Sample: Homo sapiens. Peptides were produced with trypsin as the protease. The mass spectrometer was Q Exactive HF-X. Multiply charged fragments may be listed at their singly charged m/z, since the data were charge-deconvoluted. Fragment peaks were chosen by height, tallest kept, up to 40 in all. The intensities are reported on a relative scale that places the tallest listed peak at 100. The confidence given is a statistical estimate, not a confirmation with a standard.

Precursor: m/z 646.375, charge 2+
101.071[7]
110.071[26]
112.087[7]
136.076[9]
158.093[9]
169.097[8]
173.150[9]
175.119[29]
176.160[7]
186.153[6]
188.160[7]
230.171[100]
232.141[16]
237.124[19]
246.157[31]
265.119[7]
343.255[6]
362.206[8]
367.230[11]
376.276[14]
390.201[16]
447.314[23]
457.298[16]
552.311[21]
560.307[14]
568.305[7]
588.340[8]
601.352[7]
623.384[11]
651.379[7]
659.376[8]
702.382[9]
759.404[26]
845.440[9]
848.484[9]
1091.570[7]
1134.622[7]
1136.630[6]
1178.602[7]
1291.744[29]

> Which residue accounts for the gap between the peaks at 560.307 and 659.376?
A residue mass of 99.068, that of valine (V), matches the observed gap of 99.069.

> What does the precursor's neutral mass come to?
With 1.00728 as the proton mass, (m/z − 1.00728) × 2 = 1290.735 Da.

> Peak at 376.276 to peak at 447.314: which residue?
gap=71.038; residue=alanine (A); residue mass=71.037

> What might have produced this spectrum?
(tmt)-C(cam)VAVADAK(tmt)
Conf.: firm

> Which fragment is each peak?
230.171 [cleaved tag] | 362.206 [a1+] | 376.276 [y1+] | 390.201 [b1+] | 447.314 [y2+] | 560.307 [b3+] | 659.376 [b4+] | 845.440 [b6+] | 1291.744 [precursor+]

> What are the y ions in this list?
y1 and y2.

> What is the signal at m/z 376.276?
mz=376.276; ion=y1+; description=the last residue (K), charge 1+

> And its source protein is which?
Protein SGT1 homolog (SUGT1, Q9Y2Z0), residues 62 to 69.